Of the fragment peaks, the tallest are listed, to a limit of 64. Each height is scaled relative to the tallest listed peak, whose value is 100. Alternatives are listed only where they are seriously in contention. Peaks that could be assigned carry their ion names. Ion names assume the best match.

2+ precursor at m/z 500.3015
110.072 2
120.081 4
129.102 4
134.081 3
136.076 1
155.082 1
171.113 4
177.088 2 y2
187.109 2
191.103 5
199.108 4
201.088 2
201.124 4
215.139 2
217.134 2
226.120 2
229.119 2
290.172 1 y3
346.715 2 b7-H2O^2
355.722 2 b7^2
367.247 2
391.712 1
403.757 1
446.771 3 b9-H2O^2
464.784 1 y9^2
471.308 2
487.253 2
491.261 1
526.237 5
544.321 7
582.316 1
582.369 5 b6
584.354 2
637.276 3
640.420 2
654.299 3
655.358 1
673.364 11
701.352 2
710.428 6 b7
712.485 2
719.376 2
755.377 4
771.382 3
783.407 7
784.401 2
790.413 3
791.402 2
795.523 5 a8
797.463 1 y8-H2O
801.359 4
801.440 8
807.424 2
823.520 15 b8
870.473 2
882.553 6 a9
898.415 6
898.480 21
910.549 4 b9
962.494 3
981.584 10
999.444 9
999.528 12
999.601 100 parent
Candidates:
#1 ALARGLQLSA	0.45
#2 RPLSKQLSA	0.35
Another sequence also explains some of the peaks.

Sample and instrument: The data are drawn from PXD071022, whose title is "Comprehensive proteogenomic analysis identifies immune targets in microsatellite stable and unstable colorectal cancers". Organism: Homo sapiens. Sample details: material: primary tumor tissue (large intestine); clinical group: mucinous adenocarcinoma; extract: HLA class I peptides (W6/32 immunoprecipitation). The experiment did not involve protease digestion of the sample. Source instrument: Orbitrap Ascend.